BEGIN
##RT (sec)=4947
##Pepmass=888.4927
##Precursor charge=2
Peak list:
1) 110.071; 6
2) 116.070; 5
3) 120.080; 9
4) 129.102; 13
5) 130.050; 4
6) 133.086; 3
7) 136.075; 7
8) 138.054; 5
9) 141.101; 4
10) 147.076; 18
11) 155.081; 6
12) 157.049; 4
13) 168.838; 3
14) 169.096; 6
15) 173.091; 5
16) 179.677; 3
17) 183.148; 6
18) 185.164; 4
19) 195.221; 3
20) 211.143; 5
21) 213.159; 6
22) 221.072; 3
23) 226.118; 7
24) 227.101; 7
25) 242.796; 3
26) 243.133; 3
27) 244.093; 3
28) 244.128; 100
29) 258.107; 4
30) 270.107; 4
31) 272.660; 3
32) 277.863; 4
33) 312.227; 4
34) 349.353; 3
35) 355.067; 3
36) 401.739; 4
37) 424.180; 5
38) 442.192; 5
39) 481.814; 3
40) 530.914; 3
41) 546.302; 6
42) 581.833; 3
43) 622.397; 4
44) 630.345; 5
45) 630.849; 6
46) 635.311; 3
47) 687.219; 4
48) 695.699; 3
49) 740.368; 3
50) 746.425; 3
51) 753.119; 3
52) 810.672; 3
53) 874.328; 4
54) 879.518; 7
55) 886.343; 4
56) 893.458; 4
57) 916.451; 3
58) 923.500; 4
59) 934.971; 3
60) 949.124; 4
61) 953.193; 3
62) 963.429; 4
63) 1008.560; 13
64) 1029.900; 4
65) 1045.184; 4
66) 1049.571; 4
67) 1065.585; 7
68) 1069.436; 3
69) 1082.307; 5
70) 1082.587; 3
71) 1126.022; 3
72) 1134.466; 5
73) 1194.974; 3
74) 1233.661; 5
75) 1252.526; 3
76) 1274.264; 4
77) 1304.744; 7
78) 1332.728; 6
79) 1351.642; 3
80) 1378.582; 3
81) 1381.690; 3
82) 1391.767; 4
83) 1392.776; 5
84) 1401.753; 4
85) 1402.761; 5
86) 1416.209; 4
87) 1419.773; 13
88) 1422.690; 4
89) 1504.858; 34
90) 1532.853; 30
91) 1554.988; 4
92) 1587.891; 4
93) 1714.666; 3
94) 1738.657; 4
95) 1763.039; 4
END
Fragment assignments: 147.076 (y1 +Q), 244.128 (y2 +P), 622.397 (b6), 879.518 (b8 +WA), 1008.560 (b9 +E), 1065.585 (b10 +G), 1233.661 (b12 +PA), 1332.728 (b13 +V), 1419.773 (b14 +S), 1532.853 (b15 +L), 130.050 (y1-NH3), 226.118 (y2-H2O), 227.101 (y2-NH3), 1401.753 (b14-H2O), 1402.761 (b14-NH3), 1304.744 (a13), 1391.767 (a14), 1504.858 (a15), 258.107 (int(AEG)), 1392.776 (a14 13C)
Leading candidate: AAPLLRWAEGPAVSLPQ
Confidence: very strong
Modifications: none; Matched intensity: 47%; From protein: DENN domain-containing protein 11 (DENND11, A4D1U4); Location: 7-23; Order taken from the database: A1-R6, W7-A8, P11-A12

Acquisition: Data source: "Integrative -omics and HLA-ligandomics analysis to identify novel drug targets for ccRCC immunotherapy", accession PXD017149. Material from Homo sapiens was analysed. Sample details: material: tumor tissue; clinical group: clear cell renal cell carcinoma; extract: HLA class II peptides (Tü39 and L243 immunoprecipitation). The spectra come from peptides that were not subjected to protease digestion. The peptide ions were fragmented by HCD; the mass spectrometer was LTQ Orbitrap.